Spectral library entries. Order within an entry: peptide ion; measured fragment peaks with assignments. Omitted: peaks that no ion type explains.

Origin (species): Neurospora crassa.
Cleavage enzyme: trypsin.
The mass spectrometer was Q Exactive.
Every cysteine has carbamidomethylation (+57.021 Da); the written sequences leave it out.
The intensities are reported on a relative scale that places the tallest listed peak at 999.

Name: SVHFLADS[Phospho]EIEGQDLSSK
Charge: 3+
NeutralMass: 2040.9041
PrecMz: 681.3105
mz: [120.081, 129.103, 110.072, 734.369, 321.180, 863.412, 471.235, 324.167, 102.055, 968.450, 147.113, 101.071, 234.145, 655.352, 549.288, 434.262, 584.315, 130.087, 169.097, 770.385, 301.114, 159.113]
int: [999, 896, 727, 572, 518, 511, 470, 470, 463, 377, 346, 340, 320, 263, 261, 261, 259, 249, 249, 234, 229, 202]
annotation: ["imm. F", "y1-H2O", "imm. H", "y7", "y3", "y8", "b4", "b3", "imm. E", "b9-H3PO4", "y1", "imm. Q", "y2", "b6", "y5", "y4", "b5", "y1-NH3", "b2-H2O", "b7", "internal-GQD", "a2"]
Match probability: 0.99

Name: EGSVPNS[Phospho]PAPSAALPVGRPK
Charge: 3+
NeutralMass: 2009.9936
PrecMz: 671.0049
mz: [653.410, 327.209, 238.119, 256.093, 327.166, 1092.650, 457.290, 547.190, 410.251, 169.133, 556.357, 274.103, 129.102, 379.100, 169.061, 766.497, 167.081, 212.103, 141.102, 102.055, 256.129, 636.388, 355.161, 185.092, 197.128, 157.097, 837.532, 546.830, 187.071, 440.254, 244.166, 1260.736, 908.572, 169.097]
int: [999, 260, 203, 201, 189, 176, 172, 135, 132, 126, 117, 113, 107, 97, 93, 81, 80, 80, 76, 69, 69, 65, 63, 63, 57, 56, 53, 51, 47, 41, 41, 39, 32, 31]
annotation: ["y6", "y6(2+)", "internal-APS-H2O", "b3-H2O", "internal-APSA", "y11", "y4", "internal-PNS[Phospho]PA", "internal-PVGR", "internal-VP-CO", "y5", "b3", "y1-H2O", "internal-PNS[Phospho]", "b2-H2O", "y7", "internal-PS-H2O", "internal-PN", "internal-PA-CO", "a1", "internal-APS", "y6-NH3", "b4-H2O", "internal-PS", "internal-VP", "internal-VG", "y8", "y11(2+)", "b2", "internal-PSAAL", "y2", "y13", "y9", "internal-PA"]
Match probability: 0.95